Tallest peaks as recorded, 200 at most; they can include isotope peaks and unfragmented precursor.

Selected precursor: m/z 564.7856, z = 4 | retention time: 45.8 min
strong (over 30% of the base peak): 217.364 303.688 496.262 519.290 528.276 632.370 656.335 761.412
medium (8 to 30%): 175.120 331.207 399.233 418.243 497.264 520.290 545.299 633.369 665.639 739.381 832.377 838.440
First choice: RLEEQFNC(cam)DLIVKDPSHR (prob. 90%)
Theoretical neutral mass: 2255.1117 Da; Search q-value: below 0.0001; Order not fixed by the main ion series: R1-E3, F6-V12, K13-D14, P15-H17
Fragment ions: 175.120 y1, 496.262 y4, 739.381 y6, 399.233 b3, 528.276 b4, 656.335 b5, 497.264 y4 iso1
Further peaks fit a co-eluting peptide: MKIESDQVEITSGVR/3 at m/z 564.63, with 331.207 y3, 418.243 y4, 519.290 y5, 632.370 y6, 761.412 y7

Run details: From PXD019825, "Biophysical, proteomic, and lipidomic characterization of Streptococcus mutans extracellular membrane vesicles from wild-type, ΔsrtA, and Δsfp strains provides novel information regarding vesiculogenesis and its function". The biological material was derived from Streptococcus mutans serotype C. Recorded for this sample: material: cytoplasmic membrane; medium: Terleckyj defined medium; genotype: wild type. The sample was digested using trypsin. Spectra from Q Exactive HF.